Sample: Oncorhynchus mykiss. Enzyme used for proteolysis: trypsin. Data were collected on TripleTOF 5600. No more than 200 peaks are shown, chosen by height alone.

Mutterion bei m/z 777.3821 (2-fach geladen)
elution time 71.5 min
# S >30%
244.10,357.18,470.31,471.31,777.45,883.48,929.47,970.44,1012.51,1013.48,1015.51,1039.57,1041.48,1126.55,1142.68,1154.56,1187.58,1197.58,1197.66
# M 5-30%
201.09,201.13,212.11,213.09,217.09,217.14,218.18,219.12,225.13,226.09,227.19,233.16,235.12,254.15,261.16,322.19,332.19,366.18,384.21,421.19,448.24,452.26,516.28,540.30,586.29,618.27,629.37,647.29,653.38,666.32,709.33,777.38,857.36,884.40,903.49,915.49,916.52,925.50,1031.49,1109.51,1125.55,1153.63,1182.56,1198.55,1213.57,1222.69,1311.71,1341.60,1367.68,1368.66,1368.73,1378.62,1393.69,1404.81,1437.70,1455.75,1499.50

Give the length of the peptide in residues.
It contains 14 residues.

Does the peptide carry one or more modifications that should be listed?
Negative.

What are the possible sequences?
* DAGIANETELAFFR 99%

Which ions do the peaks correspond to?
* 244.10 = b3
* 322.19 = y2
* 357.18 = b4
* 366.18 = internal AFF
* 540.30 = y4
* 653.38 = y5
* 883.48 = y7
* 1012.51 = y8
* 1109.51 = y9-NH3
* 1126.55 = y9
* 1197.58 = y10
* 1367.68 = y12

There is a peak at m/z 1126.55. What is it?
Identity of m/z 1126.55: y9 - the last 9 residues (NETELAFFR), charge 1+.

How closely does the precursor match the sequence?
Theoretical m/z 777.3834; mass error -1.6 ppm.

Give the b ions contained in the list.
b3 and b4.